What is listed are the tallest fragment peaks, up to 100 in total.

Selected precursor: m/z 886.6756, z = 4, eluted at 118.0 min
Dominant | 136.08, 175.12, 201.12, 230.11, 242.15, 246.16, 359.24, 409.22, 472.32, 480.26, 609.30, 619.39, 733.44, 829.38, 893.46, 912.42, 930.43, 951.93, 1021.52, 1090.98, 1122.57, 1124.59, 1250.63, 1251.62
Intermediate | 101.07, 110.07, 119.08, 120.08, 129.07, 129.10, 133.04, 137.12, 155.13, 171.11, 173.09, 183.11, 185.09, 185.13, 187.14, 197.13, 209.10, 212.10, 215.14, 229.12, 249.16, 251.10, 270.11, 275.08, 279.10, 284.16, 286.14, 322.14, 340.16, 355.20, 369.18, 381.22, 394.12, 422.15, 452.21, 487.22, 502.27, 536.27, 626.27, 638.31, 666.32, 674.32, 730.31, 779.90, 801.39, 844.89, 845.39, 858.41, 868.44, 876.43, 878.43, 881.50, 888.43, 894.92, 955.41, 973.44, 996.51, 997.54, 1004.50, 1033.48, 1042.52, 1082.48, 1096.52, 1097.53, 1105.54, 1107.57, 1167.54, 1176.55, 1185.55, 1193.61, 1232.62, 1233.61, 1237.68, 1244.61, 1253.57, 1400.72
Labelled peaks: y1 = 175.12; y2 = 246.16; y3 = 359.24; y4 = 472.32; y5 = 619.39; y6 = 733.44; y7 = 893.46; y8 = 1021.52; y9 = 1122.57; y10 = 1193.61; y11 = 1250.63; b2 = 201.12; b4 = 409.22; b5 = 480.26; b6 = 609.30; b7 = 666.32; b8 = 829.38; b9 = 930.43; b12 = 1185.55; b16^2+ = 844.89; b18^2+ = 951.93; b20^2+ = 1090.98; y8-NH3 = 1004.50; y9-NH3 = 1105.54; y11-H2O = 1232.62; y11-NH3 = 1233.61; b2-H2O = 183.11; b9-H2O = 912.42; b12-H2O = 1167.54; b20-NH3^2+ = 1082.48; b24-NH3^2+ = 1253.57; a4 = 381.22; a8 = 801.39; internal-GA = 129.07; internal-IG = 171.11; internal-TA = 173.09; internal-PS = 185.09; internal-LA = 185.13; internal-AH = 209.10; internal-TQ-H2O = 212.10; internal-DI = 229.12; internal-TQ = 230.11; internal-IGA = 242.15; internal-DY-CO = 251.10; internal-C[Carbamidomethyl]N = 275.08; internal-DY = 279.10; internal-TPS = 286.14; internal-GYT = 322.14; internal-C[Carbamidomethyl]NF = 422.15; imm(Q) = 101.07; imm(H) = 110.07; imm(F) = 120.08; imm(C(cam)) = 133.04; imm(Y) = 136.08; b16^2+ 13C = 845.39
Plausible peptides:
1. VTAHAEGYTPSAKTC[Carbamidomethyl]NVDYDIGATQC[Carbamidomethyl]NFILAR (0.99)
Formula: C152H235N43O51S2
Matched intensity: 73%
Bond coverage: 22 of 31
Observed mass: 3542.673 Da
Order taken from the database: V1-T2, A3-H4, P10-A12, K13-N16, V17-D18, Y19-D20

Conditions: The specimen is from Homo sapiens. The sample: material: breast tumour tissue (FFPE) spiked with super-SILAC mix. Cleaved with trypsin. The spectra were recorded with HCD fragmentation.